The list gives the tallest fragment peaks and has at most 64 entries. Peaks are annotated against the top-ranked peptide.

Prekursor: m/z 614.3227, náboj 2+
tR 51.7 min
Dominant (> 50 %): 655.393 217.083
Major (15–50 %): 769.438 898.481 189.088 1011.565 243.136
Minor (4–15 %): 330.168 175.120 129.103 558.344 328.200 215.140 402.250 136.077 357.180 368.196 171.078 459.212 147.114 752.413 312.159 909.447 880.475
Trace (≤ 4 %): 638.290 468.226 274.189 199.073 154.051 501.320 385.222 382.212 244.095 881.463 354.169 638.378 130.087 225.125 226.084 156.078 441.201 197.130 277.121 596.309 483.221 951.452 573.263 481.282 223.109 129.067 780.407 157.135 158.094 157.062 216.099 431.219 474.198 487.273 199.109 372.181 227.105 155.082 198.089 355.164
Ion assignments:
y1 +R: 175.12
y2 +V: 274.19
y3 +Q: 402.25
y4 +V: 501.32
y5 +G: 558.34
y6 +P: 655.39
y6^2: 328.20
y7 +N: 769.44
y7^2: 385.22
y8 +E: 898.48
y9 +L: 1011.57
b2 +SE: 217.08
b3 +L: 330.17
b4 +E: 459.21
y1-NH3: 158.09
y7-NH3: 752.41
y8-H2O: 880.48
b2-H2O: 199.07
b3-H2O: 312.16
b4-H2O: 441.20
a2: 189.09
a4: 431.22
int(PG): 155.08
int(EL-CO): 215.14
int(EN-CO): 216.10
int(EL-H2O): 225.13
int(EN-H2O): 226.08
int(EL): 243.14
int(EN): 244.10
int(ELE-H2O): 354.17
int(LEN): 357.18
int(NPGV): 368.20
int(ELE): 372.18
int(PGVQ): 382.21
int(PGVQV): 481.28
Suggested sequence: SELENPGVQVR
Match confidence: 99%
Other possibilities: none in contention
Mods: none; Formula: C51H86N16O19; Backbone bonds with an ion: 9 of 10; Order not fixed by the main ion series: S1-E2

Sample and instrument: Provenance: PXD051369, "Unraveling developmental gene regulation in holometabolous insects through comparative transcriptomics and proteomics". This sample is of Bombyx mori origin. Experimental condition: material: whole animal; time: egg, freshly laid (white); stage: egg. The peptides result from digestion with trypsin. Fragmentation was carried out by HCD, with Orbitrap Exploris 480 as the instrument.